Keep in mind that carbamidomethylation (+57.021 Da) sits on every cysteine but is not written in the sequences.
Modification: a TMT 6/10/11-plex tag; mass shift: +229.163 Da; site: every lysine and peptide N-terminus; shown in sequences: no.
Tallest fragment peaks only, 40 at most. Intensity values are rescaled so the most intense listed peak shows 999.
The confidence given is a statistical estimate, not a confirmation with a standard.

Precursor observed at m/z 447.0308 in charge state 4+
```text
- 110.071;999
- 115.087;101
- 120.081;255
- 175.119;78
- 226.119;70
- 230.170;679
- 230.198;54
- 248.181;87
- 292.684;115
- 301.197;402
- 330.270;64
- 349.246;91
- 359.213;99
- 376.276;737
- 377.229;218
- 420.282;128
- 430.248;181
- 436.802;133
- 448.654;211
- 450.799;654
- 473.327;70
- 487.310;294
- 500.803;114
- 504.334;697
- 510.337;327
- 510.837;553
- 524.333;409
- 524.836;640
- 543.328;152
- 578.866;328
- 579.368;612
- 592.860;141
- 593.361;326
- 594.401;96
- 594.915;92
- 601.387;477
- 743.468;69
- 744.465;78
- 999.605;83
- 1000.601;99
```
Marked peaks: y(1) = 376.28; y(2) = 504.33; y(3) = 601.39; y(3)^2 = 301.20; b(1) = 359.21; b(2) = 430.25; b(3) = 543.33; b(4)^2 = 450.80; b(5)^2 = 524.33; b(6)^2 = 592.86; y(2)-NH3 = 487.31; y(3)-NH3^2 = 292.68; int PQ = 226.12; Imm-H = 110.07; Imm-F = 120.08; whole tag = 230.17
Top hit: EALKFHPQK (prob. 99%)
Modified residues: only the fixed ones; Chemical formula: C75[13C]12H140N17[15N]3O19; Calculated monoisotopic mass: 1784.0917 Da; Precursor error: +1.3 ppm; Matched intensity: 58%; Backbone bonds with an ion: 8 of 8; Residues the ladder does not order: none

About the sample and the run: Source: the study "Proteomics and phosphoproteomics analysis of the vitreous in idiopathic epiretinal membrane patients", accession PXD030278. organism=Homo sapiens. Recorded for this sample: material: vitreous humor. For digestion, trypsin was used. The mass spectrometer used was Orbitrap Exploris 480, with HCD as the fragmentation method.